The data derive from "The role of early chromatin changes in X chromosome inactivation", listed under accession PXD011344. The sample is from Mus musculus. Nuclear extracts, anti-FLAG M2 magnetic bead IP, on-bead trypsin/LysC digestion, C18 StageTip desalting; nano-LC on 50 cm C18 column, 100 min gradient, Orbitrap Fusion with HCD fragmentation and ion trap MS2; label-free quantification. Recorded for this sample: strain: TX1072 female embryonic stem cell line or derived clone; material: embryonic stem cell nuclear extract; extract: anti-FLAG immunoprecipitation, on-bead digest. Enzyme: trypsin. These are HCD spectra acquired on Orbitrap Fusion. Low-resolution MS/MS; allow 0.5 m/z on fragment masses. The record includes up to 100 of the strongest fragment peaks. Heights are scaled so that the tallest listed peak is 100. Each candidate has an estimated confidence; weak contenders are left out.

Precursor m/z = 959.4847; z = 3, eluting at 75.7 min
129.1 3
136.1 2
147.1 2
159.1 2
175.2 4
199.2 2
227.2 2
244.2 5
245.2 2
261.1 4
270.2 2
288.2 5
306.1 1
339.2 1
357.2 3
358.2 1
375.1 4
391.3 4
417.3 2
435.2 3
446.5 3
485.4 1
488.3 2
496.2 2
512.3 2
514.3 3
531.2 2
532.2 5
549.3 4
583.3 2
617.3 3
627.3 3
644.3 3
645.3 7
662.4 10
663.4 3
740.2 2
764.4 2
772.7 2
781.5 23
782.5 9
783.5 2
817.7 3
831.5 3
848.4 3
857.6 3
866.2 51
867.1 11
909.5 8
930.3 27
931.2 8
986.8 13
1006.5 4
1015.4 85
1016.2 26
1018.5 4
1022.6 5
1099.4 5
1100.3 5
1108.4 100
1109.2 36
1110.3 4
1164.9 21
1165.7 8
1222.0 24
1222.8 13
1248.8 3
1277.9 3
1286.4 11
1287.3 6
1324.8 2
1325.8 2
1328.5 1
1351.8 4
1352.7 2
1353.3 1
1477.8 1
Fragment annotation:
512.3,y4
583.3,y5 +A
781.5,y7 +PT
391.3,y7 2+
909.5,y8 +Q
1022.6,y9 +L
1477.8,y14
817.7,y15 2+ +R
866.2,y16 2+ +P
930.3,y17 2+ +Q
986.8,y18 2+ +L
1015.4,y19 2+ +G
1108.4,y20 2+ +W
1164.9,y21 2+ +L
1222.0,y22 2+ +N
1286.4,y23 2+ +E
435.2,b4
549.3,b5 +N
662.4,b6 +L
848.4,b7 +W
1018.5,b9 +GL
244.2,y2-H2O
288.2,b3-H2O
531.2,b5-H2O
532.2,b5-NH3
644.3,b6-H2O
645.3,b6-NH3
831.5,b7-NH3
136.1,Imm-Y
159.1,Imm-W
663.4,b6 isotope
782.5,y7 isotope
Best candidate: SSMENLWGLQPRPSASLLQPTASYSR, very strong
PTMs: none
Organism: Mus musculus
Order not shown by the fragments: S1-M3, P13-L17, P20-T21, S23-R26